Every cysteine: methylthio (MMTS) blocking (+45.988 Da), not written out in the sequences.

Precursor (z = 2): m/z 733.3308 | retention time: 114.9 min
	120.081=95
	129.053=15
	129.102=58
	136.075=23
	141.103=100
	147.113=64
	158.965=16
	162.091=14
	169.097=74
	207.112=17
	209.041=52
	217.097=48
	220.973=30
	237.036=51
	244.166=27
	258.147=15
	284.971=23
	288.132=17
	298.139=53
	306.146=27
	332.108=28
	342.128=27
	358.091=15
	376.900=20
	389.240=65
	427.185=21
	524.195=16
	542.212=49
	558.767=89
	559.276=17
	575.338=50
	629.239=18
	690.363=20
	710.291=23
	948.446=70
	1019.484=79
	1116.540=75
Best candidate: CSLPAEEDSVLEK 99%
Theoretical neutral mass: 1464.6476 Da
Error: -0.4 ppm
From protein: Microtubule-associated protein 4 (MAP4, P27816)
Neutral mass: 1464.647 Da
Residues whose order the peaks leave open: C1-S2, S9-V10, L11-E12
Interpreted peaks:
y1-H2O 129.10
int(PA-CO) 141.10
y1 147.11
int(PA) 169.10
a2 209.04
b2 237.04
y2-H2O 258.15
int(PAE) 298.14
b3-H2O 332.11
y3 389.24
y10++ 558.77
y5 575.34
b6-H2O 629.24
y6 690.36
y8 948.45
y9 1019.48
y10 1116.54

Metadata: Organism(s): Homo sapiens. Recorded for this sample: material: nuclear extract of leukemia cells; treatment: anti-BRD4 pull-down; extract: BRD4 immunopurification, on-bead digest. The peptides result from digestion with trypsin. Acquisition details: instrument Q Exactive, fragmentation HCD.